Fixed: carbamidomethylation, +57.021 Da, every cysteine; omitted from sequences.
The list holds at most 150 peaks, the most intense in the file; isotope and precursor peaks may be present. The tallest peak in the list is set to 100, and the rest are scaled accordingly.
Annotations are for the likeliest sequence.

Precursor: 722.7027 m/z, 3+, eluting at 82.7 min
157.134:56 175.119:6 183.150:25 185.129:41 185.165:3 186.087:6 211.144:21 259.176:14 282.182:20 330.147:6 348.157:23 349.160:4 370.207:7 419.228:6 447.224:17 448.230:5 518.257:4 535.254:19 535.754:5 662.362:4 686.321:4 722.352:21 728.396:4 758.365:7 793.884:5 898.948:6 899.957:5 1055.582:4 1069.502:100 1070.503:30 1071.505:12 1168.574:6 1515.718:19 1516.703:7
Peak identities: 175.119 y1 +R, 686.321 y6, 1069.502 y10, 535.254 y10 2+, 1168.574 y11 +V, 1515.718 y14 +PSY, 758.365 y14 2+, 793.884 y15 2+ +A, 898.948 y17 2+ +PI, 185.129 b2 +AI, 370.207 b4 +GQ, 157.134 a2, 183.150 int(PI-CO), 186.087 int(GQ), 211.144 int(PI), 282.182 int(PIA), 330.147 int(PSY-H2O), 348.157 int(PSY), 447.224 int(PSYV), 349.160 int(PSY) iso1, 448.230 int(PSYV) iso1, 535.754 y10 2+ iso1, 1070.503 y10 iso1, 1071.505 y10 iso2
Assignment: AIGQPIAPSYVPGTQSTHGER
Probability: 0.90
Modified residues: none | Calculated monoisotopic mass: 2165.0865 Da | Mass error: -0.1 ppm | Intensity explained: 86% | Bonds covered: 8 of 20 | Species: Caenorhabditis elegans | Measured neutral mass: 2165.086 Da

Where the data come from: In terms of species, the sample is from Caenorhabditis elegans. Young adult worms sonicated in PTS buffer; biotinylated proteins enriched on streptavidin agarose; reduced, alkylated, trypsin digested, detergent removed, C18 desalted. Conditions of this sample: material: whole animals, neuronal proteins labelled by TurboID; genotype: pan-neuronal pkc-1(A160E) gain of function; pan-neuronal TurboID; time: young adult; extract: streptavidin-enriched proteins, total peptides. The protein sample was treated with trypsin for digestion. Data were collected with HCD fragmentation on Q Exactive HF.